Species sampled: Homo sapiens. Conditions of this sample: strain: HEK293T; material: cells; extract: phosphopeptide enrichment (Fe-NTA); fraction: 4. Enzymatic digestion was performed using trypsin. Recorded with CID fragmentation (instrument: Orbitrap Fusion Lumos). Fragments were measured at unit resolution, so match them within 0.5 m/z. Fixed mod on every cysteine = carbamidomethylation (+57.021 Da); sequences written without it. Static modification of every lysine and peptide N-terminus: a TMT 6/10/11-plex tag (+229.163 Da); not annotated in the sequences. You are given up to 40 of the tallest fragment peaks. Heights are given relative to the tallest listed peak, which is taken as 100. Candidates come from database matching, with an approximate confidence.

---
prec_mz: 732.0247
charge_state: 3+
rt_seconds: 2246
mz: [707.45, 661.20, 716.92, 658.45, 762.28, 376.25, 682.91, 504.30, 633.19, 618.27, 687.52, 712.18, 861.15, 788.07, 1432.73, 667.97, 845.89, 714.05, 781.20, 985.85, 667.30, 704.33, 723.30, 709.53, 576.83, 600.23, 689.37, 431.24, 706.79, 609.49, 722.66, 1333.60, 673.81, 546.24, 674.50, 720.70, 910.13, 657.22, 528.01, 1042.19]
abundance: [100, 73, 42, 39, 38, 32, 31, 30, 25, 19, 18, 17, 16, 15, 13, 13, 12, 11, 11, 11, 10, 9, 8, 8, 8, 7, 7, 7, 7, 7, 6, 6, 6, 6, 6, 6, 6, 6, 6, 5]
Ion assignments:
376.25 → y(1)
504.30 → y(2)
633.19 → y(3)
762.28 → y(4)
431.24 → y(5)^2+
600.23 → b(3)
788.07 → b(5)
1333.60 → b(9)
667.30 → b(9)^2+
1432.73 → b(10)
716.92 → b(10)^2+
781.20 → b(11)^2+
845.89 → b(12)^2+
910.13 → b(13)^2+
576.83 → b(8)-H2O^2+
618.27 → b(9)-H3PO4^2+
658.45 → b(9)-H2O^2+
667.97 → b(10)-H3PO4^2+
861.15 → y(5) or b(13)-H3PO4^2+
ID: LQETSS[Phospho]QSYVEEQK
How sure: low
Next best: LQETSSQS[Phospho]YVEEQK [very low]; LQETS[Phospho]SQSYVEEQK [very low]; LQET[Phospho]SSQSYVEEQK [very low]
Protein match: Protein KRI1 homolog (KRI1, Q8N9T8)
Residues: 145-158
Protein's organism: Homo sapiens
Measured neutral mass: 2193.052 Da